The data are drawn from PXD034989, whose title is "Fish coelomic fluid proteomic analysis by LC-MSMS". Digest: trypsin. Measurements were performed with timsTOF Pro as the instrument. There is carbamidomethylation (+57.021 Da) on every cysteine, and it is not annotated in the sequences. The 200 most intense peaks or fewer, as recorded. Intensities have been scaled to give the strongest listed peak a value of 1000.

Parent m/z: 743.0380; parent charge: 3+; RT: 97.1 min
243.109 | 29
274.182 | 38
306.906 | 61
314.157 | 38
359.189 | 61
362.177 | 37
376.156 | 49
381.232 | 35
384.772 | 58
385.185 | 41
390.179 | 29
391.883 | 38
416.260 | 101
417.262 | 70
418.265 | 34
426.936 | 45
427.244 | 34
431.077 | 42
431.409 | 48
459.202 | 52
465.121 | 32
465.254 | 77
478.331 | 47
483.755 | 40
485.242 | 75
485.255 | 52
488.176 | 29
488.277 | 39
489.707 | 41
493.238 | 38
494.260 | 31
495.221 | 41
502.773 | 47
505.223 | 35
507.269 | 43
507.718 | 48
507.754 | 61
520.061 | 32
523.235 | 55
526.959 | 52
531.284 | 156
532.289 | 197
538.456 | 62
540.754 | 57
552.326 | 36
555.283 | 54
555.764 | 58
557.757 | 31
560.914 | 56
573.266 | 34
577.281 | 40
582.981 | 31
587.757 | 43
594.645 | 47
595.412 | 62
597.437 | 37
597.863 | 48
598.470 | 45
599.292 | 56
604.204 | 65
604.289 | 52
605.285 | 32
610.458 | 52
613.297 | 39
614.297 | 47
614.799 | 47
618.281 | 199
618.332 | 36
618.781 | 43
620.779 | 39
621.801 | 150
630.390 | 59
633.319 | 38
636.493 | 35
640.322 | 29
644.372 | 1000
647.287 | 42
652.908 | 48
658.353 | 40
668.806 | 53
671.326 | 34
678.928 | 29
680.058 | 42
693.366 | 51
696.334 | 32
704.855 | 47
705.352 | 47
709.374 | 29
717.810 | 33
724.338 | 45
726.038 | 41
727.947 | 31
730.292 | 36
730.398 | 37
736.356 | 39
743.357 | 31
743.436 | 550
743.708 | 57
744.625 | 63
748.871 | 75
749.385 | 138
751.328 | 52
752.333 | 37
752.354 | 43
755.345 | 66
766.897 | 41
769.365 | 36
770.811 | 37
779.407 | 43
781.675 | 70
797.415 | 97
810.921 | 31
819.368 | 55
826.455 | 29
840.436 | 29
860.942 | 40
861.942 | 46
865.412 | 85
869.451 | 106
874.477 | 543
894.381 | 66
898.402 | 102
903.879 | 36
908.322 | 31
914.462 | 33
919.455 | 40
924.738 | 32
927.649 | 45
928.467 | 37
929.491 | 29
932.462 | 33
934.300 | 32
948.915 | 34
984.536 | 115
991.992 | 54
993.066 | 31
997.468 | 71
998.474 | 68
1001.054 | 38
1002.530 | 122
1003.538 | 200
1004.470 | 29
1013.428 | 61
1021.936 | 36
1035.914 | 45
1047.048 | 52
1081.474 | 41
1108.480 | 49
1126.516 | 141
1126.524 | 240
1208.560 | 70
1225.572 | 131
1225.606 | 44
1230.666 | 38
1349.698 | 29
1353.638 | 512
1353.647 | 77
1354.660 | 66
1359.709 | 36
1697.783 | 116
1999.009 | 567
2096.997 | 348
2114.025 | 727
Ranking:
1. IDFNQLHEEVQMVLDQIR (confident, 99%)
Precursor mass error: -8.1 ppm
Share of listed intensity explained: 40%
Bonds covered: 13 of 17
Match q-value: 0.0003
From protein: Uncharacterized protein LOC113062162 (LOC113062162, A0A6P6LSV4)
Residues: 190-207
Residues the ladder does not order: F3-N4, M12-V13, Q16-R18
Marked peaks: 416.260 [y3], 531.284 [y4], 644.372 [y5], 874.477 [y7], 1002.530 [y8], 1230.666 [y10], 1359.709 [y11], 748.871 [y12++], 869.451 [y14++], 1999.009 [y16], 2114.025 [y17], 705.352 [y17+++], 618.281 [b5], 997.468 [b8], 1126.516 [b9], 1225.572 [b10], 613.297 [b10++], 1353.647 [b11], 984.536 [y8-H2O], 860.942 [y14-NH3++], 2096.997 [y17-NH3], 1108.480 [b9-H2O], 1208.560 [b10-NH3], 604.289 [b10-H2O++], 668.806 [b11-NH3++], 243.109 [internal NQ], 390.179 [internal FNQ], 495.221 [internal HEEV], 998.474 [b8 isotope], 1354.660 [b11 isotope]